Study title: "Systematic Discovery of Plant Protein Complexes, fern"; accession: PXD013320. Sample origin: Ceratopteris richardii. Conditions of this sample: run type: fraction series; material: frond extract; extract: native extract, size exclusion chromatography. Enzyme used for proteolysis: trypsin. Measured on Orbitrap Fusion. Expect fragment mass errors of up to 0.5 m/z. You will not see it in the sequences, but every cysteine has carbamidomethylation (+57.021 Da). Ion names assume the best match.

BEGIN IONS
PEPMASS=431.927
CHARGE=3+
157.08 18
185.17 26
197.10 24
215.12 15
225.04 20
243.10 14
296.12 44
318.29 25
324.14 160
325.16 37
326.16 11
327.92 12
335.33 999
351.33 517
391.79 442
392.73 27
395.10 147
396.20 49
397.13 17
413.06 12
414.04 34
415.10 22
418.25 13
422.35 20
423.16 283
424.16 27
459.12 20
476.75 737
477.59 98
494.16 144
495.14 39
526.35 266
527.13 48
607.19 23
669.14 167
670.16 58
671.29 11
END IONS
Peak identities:
* 669.14 = y5
* 335.33 = y5++
* 391.79 = y6++ +I
* 476.75 = y8++ +VA
* 526.35 = y9++ +V
* 351.33 = y9+++
* 324.14 = b3-H2O
* 423.16 = b4-H2O
* 494.16 = b5-H2O
* 424.16 = b4-H2O M+1
* 495.14 = b5-H2O M+1
* 670.16 = y5 M+1
Proposed peptide: EIVVAIPLFHR 0.99
Formula: C62H100N16O14
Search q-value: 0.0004
Precursor neutral mass: 1292.759 Da
Stretches of unproven order: E1-I2, V4-A5, P7-R11